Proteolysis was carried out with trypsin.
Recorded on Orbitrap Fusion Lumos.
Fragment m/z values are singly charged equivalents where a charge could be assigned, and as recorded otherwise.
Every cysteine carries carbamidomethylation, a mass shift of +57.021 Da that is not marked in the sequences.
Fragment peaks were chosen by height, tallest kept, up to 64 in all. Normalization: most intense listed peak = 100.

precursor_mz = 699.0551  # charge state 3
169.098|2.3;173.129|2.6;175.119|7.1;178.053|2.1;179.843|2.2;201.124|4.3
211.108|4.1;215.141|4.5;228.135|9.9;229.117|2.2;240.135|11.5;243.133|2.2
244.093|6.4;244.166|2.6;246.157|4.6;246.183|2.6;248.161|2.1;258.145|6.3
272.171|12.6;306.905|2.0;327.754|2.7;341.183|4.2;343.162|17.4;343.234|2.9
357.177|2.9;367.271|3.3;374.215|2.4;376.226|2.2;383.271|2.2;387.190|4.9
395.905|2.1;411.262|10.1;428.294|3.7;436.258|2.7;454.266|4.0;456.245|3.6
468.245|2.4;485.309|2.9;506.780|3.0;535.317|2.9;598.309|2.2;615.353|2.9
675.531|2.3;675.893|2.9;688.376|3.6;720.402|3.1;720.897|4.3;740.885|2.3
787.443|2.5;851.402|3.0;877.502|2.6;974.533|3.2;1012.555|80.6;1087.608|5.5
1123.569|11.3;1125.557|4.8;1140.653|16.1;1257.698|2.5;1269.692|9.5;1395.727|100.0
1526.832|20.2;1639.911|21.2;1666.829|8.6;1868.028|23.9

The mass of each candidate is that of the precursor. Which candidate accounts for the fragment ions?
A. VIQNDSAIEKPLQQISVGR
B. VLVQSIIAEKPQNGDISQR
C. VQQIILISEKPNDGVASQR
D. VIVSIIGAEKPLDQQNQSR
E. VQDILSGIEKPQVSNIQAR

Choice E, VQDILSGIEKPQVSNIQAR.

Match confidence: 99%
Fragment ions:
175.119: y1
246.157: y2
374.215: y3
688.376: y6
787.443: y7
1012.555: y9
506.780: y9++
1140.653: y10
1269.692: y11
720.402: y13++
1526.832: y14
1639.911: y15
1868.028: y17
228.135: b2
343.162: b3
456.245: b4
211.108: b2-NH3
173.129: int(LS-CO)
201.124: int(LS)
215.141: int(IE-CO)
229.117: int(DI)
240.135: int(EK-H2O)
243.133: int(IE)
244.093: int(QD)
258.145: int(EK)
357.177: int(QDI)
387.190: int(SGIE)